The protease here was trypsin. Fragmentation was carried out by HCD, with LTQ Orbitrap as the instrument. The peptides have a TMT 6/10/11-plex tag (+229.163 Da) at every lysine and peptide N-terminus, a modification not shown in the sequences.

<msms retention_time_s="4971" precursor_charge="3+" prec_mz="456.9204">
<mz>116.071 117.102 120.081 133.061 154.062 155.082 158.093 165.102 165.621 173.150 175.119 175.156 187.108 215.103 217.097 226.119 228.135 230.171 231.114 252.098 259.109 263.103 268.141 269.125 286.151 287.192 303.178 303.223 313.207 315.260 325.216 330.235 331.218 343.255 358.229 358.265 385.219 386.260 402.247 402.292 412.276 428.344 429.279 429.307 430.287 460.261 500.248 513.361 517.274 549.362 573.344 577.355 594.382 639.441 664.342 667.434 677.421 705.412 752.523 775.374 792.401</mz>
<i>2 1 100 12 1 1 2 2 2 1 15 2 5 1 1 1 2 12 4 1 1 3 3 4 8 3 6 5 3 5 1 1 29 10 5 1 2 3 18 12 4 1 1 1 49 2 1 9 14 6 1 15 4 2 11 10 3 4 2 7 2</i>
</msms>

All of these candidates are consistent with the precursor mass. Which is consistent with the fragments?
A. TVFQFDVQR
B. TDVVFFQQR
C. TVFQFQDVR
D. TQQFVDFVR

Candidate A: TVFQFDVQR. Match counts for b and y ions: 10 for A, 3 for B, 8 for C and 2 for D.

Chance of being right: 99%
Fragment assignments: 120.081: imm(F), 430.287: b2, 331.218: b1, 402.247: y3, 577.355: b3, 175.119: y1, 517.274: y4, 230.171: intact tag, 402.292: a2, 664.342: y5, 286.151: y2-NH3, 775.374: y6-NH3, 303.178: y2, 549.362: a3, 187.108: DV-CO internal, 303.223: a1, 412.276: b2-H2O, 705.412: b4, 263.103: FD internal, 677.421: a4, 158.093: y1-NH3, 228.135: VQ internal, 385.219: y3-NH3, 792.401: y6, 500.248: y4-NH3, 215.103: DV internal